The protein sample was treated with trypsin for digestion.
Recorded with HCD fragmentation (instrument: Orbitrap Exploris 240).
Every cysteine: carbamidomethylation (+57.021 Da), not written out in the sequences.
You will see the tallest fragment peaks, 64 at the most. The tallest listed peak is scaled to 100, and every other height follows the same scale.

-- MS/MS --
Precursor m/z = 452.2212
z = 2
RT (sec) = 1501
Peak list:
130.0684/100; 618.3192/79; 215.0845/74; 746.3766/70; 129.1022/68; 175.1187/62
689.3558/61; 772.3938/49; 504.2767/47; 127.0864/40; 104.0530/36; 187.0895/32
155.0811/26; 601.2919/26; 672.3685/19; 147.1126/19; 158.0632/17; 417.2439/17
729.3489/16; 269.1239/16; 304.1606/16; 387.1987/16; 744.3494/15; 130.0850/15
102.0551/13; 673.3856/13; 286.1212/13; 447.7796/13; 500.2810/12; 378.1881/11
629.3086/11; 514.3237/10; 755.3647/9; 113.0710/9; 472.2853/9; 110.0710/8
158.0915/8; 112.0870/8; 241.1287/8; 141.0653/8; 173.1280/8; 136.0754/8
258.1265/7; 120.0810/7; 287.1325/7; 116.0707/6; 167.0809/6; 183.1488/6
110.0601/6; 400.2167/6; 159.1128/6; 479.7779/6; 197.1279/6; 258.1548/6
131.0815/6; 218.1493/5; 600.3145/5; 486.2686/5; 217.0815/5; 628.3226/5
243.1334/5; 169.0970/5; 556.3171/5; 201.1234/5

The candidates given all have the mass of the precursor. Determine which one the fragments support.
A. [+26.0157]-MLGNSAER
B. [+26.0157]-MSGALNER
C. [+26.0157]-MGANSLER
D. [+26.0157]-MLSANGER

The answer is C.

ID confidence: 90%
Matched peaks: y1 175.1187 | y2 304.1606 | y3 417.2439 | y4 504.2767 | y5 618.3192 | y6 689.3558 | y7 746.3766 | b1 158.0632 | b2 215.0845 | b3 286.1212 | y1-17 158.0915 | y2-17 287.1325 | y3-17 400.2167 | y4-18 486.2686 | y5-18 600.3145 | y5-17 601.2919 | y7-17 729.3489 | a1 130.0684 | a2 187.0895 | a3 258.1265 | int SL-28 173.1280 | int SL 201.1234 | int LE 243.1334 | immonium E 102.0551 | immonium M 104.0530 | immonium R-17 112.0870